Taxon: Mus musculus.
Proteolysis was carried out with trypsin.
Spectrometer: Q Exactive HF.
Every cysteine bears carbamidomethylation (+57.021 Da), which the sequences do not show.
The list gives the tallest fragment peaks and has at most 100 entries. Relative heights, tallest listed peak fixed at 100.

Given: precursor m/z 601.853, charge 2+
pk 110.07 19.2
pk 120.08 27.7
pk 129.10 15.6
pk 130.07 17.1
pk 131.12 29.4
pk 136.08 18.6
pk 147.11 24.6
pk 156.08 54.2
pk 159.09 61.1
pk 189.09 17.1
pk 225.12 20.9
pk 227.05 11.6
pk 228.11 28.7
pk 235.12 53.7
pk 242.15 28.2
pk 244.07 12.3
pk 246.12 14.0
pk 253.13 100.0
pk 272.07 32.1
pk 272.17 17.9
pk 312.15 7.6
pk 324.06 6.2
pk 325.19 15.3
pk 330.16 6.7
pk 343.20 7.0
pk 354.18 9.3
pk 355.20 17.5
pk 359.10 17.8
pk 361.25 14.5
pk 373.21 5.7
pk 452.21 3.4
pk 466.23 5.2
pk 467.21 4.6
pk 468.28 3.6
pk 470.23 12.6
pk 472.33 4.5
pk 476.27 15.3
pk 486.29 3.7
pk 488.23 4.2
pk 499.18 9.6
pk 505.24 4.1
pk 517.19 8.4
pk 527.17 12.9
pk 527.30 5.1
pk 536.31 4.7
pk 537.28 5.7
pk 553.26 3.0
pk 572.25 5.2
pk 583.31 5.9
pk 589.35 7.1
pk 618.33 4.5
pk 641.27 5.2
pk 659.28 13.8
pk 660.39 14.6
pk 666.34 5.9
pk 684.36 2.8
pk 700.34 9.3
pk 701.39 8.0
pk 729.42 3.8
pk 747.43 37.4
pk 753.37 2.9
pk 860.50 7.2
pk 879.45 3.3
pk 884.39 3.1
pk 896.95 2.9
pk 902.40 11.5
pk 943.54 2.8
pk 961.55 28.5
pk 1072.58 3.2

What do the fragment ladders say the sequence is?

Precursor m/z 601.853, charge 2+, neutral mass 1201.691 Da.

Here is the y series, read from the C-terminus and starting from water plus a proton (19.018):
y1 147.11: +128.09 = K
y3 361.25: +214.14 = a gap that fits L/I + T (order open)
y4 476.27: +115.02 = D
y5 589.35: +113.08 = L/I
y6 660.39: +71.04 = A
y7 747.43: +87.04 = S
y8 860.50: +113.07 = L/I
y9 961.55: +101.05 = T
Last y ion to whole peptide (MH+): 241.15 = a gap that fits L/I + Q (order open)

b ladder from the N-terminus, baseline proton = 1.007:
b2 242.15: +241.14 = a gap that fits L/I + Q (order open)
b3 343.20: +101.05 = T

Reading, N- to C-terminus: [241.14 Da]TLSALD[214.14 Da]K (unresolved stretches are given as masses). Each L may be isoleucine.

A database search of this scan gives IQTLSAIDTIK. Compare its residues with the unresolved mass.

Gap 241.14 -> IQ (241.143)
Gap 214.14 -> TI (214.132)
Calculated mass 1201.692 Da; observed 1201.691 Da.

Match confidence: 0.99
Identified fragments:
- 129.10: y1-H2O
- 147.11: y1
- 225.12: b2-NH3
- 242.15: b2
- 312.15: internal-IDT-H2O
- 325.19: b3-H2O
- 330.16: internal-IDT
- 343.20: b3
- 361.25: y3
- 373.21: internal-TLSA
- 476.27: y4
- 536.31: y10-H2O^2
- 589.35: y5
- 660.39: y6
- 729.42: y7-H2O
- 747.43: y7
- 860.50: y8
- 961.55: y9
- 1072.58: y10-NH3